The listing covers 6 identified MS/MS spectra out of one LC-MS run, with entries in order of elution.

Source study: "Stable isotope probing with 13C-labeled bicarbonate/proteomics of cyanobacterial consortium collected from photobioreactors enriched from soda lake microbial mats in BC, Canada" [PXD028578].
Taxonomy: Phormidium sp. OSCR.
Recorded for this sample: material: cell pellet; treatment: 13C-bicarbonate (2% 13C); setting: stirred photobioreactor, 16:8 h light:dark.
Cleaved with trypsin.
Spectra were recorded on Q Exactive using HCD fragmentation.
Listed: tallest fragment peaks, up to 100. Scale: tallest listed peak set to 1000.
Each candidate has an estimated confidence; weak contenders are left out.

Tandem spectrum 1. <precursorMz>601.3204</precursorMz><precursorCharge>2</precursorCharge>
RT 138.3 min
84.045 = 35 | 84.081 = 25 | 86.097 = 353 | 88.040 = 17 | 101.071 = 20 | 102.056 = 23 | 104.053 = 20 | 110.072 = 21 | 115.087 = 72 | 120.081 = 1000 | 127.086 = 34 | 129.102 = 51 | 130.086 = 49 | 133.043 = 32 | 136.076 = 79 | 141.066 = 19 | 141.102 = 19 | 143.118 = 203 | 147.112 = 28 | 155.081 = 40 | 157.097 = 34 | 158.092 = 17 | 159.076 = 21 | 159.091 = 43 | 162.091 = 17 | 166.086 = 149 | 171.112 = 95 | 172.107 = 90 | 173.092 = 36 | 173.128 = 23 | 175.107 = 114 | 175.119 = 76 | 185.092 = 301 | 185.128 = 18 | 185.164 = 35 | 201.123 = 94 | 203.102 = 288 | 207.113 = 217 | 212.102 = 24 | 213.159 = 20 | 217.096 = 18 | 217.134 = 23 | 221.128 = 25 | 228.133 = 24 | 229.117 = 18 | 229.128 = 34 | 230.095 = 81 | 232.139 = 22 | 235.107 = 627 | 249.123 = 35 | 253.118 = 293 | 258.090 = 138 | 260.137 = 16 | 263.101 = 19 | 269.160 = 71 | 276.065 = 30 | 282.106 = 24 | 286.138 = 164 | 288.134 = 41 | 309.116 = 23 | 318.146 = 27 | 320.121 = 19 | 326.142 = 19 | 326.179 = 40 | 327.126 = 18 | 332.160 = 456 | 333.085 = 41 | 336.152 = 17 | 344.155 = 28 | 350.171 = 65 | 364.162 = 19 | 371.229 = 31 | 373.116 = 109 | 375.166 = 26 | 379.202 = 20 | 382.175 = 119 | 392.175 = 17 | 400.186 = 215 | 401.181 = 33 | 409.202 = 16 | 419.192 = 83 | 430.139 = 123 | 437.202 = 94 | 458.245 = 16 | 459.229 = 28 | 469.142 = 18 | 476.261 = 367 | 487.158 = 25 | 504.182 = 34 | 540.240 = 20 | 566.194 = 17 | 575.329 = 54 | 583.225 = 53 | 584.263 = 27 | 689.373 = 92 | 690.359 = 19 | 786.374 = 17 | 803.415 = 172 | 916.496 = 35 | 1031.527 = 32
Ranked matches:
1. GLDINNVPFGR (prob. 99%)
Calculated mass: 1200.6251 Da
Ion assignments:
immonium L/I	86.097
immonium D	88.040
immonium F	120.081
a(2)	143.118
y(1)-NH3	158.092
b(2)	171.112
y(1)	175.119
y(2)	232.139
b(3)	286.138
y(4)	476.261
y(5)	575.329
y(6)	689.373
y(7)	803.415
y(8)	916.496
y(9)	1031.527

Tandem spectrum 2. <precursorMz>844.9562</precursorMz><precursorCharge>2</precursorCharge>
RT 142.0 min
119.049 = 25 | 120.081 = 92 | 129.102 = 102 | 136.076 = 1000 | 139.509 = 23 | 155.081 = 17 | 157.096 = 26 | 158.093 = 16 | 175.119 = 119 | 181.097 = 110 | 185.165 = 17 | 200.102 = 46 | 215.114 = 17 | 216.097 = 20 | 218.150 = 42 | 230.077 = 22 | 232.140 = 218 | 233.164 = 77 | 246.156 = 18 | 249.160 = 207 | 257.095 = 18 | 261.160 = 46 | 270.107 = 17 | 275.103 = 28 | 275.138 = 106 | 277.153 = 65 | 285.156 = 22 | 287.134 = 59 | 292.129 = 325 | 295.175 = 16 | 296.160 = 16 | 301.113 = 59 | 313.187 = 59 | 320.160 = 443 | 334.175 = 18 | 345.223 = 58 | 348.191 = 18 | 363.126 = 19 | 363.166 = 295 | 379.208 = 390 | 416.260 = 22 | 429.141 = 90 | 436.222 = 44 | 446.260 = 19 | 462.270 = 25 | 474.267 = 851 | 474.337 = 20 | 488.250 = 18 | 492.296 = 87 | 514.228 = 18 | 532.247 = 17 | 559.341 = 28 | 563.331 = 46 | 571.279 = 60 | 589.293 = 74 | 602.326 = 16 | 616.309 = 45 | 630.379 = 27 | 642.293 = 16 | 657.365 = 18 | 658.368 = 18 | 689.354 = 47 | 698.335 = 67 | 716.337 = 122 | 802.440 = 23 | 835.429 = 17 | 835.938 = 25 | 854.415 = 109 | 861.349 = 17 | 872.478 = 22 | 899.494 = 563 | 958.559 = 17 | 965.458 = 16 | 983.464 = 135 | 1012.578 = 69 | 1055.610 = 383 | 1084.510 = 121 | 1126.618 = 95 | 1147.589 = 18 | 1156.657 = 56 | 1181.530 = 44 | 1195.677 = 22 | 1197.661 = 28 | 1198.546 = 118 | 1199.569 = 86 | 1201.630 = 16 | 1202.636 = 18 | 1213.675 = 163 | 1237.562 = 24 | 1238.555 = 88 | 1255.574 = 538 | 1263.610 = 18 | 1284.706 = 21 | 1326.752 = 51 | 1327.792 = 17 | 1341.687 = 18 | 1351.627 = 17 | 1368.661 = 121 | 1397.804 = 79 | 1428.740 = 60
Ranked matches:
1. LFSGSANLPLSQEVAR (prob. 99%)
Calculated mass: 1687.8893 Da
Ion assignments:
immonium F	120.081
y(1)-NH3	158.093
y(1)	175.119
internal GSA	216.097
a(2)	233.164
y(2)	246.156
b(2)	261.160
internal FSG	292.129
y(3)	345.223
b(3)	348.191
y(4)	474.267
y(5)	602.326
y(6)	689.354
y(7)	802.440
p-H2O^2+	835.938
y(8)	899.494
y(9)	1012.578
y(10)	1126.618
y(11)	1197.661
y(14)	1428.740

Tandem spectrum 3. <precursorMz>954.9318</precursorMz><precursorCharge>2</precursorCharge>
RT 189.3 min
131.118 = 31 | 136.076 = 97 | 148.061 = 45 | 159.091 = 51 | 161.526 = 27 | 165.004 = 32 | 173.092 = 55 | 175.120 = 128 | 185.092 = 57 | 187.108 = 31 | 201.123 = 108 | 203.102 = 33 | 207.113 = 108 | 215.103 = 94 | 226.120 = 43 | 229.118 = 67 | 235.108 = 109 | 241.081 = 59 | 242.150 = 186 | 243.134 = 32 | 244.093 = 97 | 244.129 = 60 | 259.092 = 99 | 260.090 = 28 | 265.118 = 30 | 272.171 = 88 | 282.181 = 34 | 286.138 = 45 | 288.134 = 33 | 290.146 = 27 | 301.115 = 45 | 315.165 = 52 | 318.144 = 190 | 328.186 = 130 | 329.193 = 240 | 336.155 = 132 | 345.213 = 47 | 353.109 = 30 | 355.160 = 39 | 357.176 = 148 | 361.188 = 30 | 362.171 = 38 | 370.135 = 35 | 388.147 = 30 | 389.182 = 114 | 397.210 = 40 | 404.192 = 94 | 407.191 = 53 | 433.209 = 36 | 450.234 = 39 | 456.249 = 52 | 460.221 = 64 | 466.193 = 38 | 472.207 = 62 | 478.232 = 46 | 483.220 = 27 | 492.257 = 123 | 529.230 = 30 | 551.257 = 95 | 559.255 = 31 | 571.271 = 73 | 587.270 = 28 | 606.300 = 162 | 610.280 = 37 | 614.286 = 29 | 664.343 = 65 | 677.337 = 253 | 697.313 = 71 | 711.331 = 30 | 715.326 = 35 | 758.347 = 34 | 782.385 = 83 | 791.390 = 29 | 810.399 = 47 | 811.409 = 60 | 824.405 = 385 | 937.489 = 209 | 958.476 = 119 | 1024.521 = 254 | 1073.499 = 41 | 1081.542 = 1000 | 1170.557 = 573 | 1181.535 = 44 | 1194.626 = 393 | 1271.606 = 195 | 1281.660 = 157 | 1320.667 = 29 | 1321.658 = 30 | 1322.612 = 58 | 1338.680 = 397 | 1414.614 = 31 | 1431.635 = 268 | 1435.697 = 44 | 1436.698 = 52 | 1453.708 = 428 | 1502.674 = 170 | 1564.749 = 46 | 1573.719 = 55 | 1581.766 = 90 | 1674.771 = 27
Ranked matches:
1. AYTAAC(cam)TPDFFLFGGDR (prob. 99%)
Calculated mass: 1907.8512 Da
Ion assignments:
immonium Y	136.076
y(1)	175.120
a(2)	207.113
internal TAA-H2O	226.120
b(2)	235.108
internal TAA	244.129
y(2)	290.146
b(3)-H2O	318.144
b(3)	336.155
b(4)-H2O	389.182
y(4)	404.192
b(4)	407.191
a(5)	450.234
b(5)-H2O	460.221
b(5)	478.232
y(5)	551.257
y(6)	664.343
y(7)	811.409
y(8)	958.476
y(9)	1073.499
y(10)	1170.557
y(11)	1271.606
y(12)-NH3	1414.614
y(12)	1431.635
y(13)	1502.674
y(14)	1573.719
y(15)	1674.771

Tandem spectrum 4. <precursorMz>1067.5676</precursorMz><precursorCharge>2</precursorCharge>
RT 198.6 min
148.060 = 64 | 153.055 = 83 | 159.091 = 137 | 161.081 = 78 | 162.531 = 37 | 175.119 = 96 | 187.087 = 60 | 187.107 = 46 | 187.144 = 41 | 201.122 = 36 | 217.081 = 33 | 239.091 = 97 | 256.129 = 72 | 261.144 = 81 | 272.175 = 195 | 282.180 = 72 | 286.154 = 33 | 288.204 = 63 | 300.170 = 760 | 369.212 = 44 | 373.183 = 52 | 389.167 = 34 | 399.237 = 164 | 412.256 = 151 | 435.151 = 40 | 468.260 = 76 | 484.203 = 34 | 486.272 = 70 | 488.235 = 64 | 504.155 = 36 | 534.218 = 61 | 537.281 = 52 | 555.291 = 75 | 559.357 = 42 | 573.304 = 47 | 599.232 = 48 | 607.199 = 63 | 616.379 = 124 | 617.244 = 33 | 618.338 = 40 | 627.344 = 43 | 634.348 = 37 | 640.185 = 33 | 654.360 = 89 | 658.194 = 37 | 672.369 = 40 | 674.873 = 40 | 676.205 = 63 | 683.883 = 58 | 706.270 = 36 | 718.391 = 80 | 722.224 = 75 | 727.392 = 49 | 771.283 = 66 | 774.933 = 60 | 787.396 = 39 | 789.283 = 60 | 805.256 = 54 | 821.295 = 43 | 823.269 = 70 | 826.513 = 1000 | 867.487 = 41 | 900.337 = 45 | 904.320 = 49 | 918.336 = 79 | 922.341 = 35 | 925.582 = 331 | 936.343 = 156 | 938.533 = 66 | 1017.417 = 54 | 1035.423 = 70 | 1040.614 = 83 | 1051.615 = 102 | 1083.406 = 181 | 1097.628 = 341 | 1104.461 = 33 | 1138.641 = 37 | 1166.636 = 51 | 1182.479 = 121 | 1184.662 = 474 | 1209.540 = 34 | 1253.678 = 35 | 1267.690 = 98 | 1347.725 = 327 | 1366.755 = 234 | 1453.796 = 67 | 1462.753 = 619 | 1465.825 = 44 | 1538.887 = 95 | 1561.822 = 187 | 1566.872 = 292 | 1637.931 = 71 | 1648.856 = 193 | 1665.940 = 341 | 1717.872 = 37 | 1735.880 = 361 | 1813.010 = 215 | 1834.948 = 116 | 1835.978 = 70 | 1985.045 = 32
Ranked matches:
1. LWVSSVDYSGDVPLGGTILR (prob. 99%)
Calculated mass: 2133.1106 Da
Ion assignments:
immonium W	159.091
y(1)	175.119
internal VS	187.107
a(2)	272.175
internal WV	286.154
y(2)	288.204
b(2)	300.170
internal SSVD	389.167
b(3)	399.237
b(4)-H2O	468.260
b(4)	486.272
b(5)-H2O	555.291
y(5)	559.357
b(5)	573.304
y(6)	616.379
b(6)-H2O	654.360
b(6)	672.369
b(7)	787.396
y(8)	826.513
y(9)	925.582
y(10)	1040.614
y(11)	1097.628
y(12)	1184.662
b(11)	1209.540
y(13)	1347.725
y(14)	1462.753
y(15)	1561.822
y(16)	1648.856
y(17)-H2O	1717.872
y(17)	1735.880
y(18)	1834.948

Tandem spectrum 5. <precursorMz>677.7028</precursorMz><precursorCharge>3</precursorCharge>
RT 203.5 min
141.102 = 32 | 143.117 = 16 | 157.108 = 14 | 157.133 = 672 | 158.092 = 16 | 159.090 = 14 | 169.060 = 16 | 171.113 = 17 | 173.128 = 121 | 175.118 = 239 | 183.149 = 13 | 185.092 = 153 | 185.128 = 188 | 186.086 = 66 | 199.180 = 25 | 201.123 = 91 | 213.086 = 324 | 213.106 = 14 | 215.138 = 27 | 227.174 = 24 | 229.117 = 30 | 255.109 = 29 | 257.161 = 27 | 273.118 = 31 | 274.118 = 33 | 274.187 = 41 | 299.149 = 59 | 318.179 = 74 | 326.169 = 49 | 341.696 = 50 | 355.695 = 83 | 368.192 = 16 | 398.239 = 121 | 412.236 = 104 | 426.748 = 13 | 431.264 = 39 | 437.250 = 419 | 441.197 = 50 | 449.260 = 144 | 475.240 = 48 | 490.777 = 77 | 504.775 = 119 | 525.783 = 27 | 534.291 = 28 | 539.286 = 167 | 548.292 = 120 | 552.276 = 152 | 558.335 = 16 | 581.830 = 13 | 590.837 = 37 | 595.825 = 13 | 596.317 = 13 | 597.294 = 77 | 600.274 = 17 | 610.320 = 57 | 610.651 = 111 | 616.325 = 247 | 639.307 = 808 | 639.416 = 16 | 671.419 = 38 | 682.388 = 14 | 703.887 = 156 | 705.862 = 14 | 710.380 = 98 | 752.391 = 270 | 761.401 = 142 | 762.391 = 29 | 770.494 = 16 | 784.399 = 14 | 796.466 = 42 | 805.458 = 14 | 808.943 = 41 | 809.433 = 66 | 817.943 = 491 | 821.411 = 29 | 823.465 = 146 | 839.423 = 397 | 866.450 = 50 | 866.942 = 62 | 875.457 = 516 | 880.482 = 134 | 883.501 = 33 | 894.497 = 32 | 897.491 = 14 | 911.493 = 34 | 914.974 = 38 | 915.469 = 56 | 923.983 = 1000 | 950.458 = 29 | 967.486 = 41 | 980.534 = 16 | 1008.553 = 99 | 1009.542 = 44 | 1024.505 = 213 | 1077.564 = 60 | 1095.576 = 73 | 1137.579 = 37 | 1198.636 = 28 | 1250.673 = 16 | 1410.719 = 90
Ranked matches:
1. ALPDLDRLLGQSLSDYVR (prob. 99%)
Calculated mass: 2030.0797 Da
Ion assignments:
internal LG-CO	143.117
y(1)-H2O	157.108
a(2)	157.133
y(1)-NH3	158.092
internal LG	171.113
internal SL-CO	173.128
y(1)	175.118
internal PD-CO	185.092
b(2)	185.128
internal GQ	186.086
internal LL-CO	199.180
internal SL	201.123
internal PD	213.086
internal LL	227.174
internal DL	229.117
internal GQS-H2O	255.109
y(2)-NH3	257.161
internal GQS	273.118
y(2)	274.187
internal LPD	326.169
y(3)	437.250
internal PDLD	441.197
y(8)-H2O^2+	475.240
y(4)	552.276
internal PDLDR	597.294
y(16)^3+	616.325
y(5)	639.307
y(12)^2+	703.887
internal PDLDRL	710.380
y(6)	752.391
y(13)^2+	761.401
y(14)-H2O^2+	808.943
y(14)-NH3^2+	809.433
y(14)^2+	817.943
y(7)-H2O	821.411
y(7)	839.423
y(15)-H2O^2+	866.450
y(15)-NH3^2+	866.942
y(15)^2+	875.457
b(8)	894.497
y(16)-H2O^2+	914.974
y(16)-NH3^2+	915.469
y(16)^2+	923.983
y(8)-NH3	950.458
y(8)	967.486
y(17)^2+	980.534
y(9)	1024.505
y(10)	1137.579
y(11)	1250.673

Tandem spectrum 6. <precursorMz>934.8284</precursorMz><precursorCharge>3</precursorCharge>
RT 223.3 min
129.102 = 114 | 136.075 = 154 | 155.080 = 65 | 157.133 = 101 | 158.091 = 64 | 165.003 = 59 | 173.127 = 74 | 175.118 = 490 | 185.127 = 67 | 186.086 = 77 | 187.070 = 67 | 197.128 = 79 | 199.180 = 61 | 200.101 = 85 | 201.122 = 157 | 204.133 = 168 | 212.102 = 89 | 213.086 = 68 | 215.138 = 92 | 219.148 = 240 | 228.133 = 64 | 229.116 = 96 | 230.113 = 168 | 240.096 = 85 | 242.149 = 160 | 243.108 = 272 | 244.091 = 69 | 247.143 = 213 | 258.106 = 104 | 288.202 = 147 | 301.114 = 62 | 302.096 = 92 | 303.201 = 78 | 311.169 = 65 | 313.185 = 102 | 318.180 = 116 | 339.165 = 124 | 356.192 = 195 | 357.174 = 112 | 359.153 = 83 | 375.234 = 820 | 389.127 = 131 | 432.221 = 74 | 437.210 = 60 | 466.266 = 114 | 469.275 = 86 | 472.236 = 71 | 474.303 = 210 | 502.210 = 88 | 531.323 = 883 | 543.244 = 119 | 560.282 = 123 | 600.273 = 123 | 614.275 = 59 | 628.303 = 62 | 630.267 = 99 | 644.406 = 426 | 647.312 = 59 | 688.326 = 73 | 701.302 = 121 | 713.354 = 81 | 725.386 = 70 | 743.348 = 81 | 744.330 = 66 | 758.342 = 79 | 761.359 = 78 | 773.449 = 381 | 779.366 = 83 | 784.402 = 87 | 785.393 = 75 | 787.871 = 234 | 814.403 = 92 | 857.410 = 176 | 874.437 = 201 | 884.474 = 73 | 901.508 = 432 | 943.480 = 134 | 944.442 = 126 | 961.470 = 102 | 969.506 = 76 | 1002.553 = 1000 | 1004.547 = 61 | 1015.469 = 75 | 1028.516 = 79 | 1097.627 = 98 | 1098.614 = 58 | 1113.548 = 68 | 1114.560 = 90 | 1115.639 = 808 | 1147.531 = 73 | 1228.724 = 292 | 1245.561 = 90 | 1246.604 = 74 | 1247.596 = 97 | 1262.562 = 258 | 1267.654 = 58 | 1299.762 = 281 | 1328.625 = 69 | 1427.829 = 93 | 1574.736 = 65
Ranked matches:
1. FVANQSNLSGEDLQAILTQEIGVSLR (prob. 99%)
Calculated mass: 2801.4559 Da
Ion assignments:
internal AI-CO	157.133
y(1)-NH3	158.091
internal LS-CO	173.127
y(1)	175.118
internal AI	185.127
internal AN	186.086
internal GE	187.070
internal LT-H2O	197.128
internal QA	200.101
internal LS	201.122
internal TQ-H2O	212.102
internal LT	215.138
a(2)	219.148
internal NL	228.133
internal DL	229.116
internal TQ	230.113
internal QE-H2O	240.096
internal LQ	242.149
internal NQ	243.108
b(2)	247.143
internal QE	258.106
y(2)	288.202
internal GED	302.096
internal LQA	313.185
b(3)	318.180
internal DLQ	357.174
internal TQE	359.153
y(3)	375.234
internal SGED	389.127
b(4)	432.221
internal LTQE	472.236
y(4)	474.303
y(5)	531.323
b(5)	560.282
y(6)	644.406
b(6)	647.312
b(7)-H2O	743.348
b(7)-NH3	744.330
b(7)	761.359
y(7)	773.449
b(8)-NH3	857.410
b(8)	874.437
y(8)-NH3	884.474
y(8)	901.508
b(9)-NH3	944.442
b(9)	961.470
y(9)	1002.553
y(10)-H2O	1097.627
y(10)-NH3	1098.614
y(10)	1115.639
b(11)	1147.531
y(11)	1228.724
b(12)	1262.562
y(12)	1299.762
y(13)	1427.829
b(15)	1574.736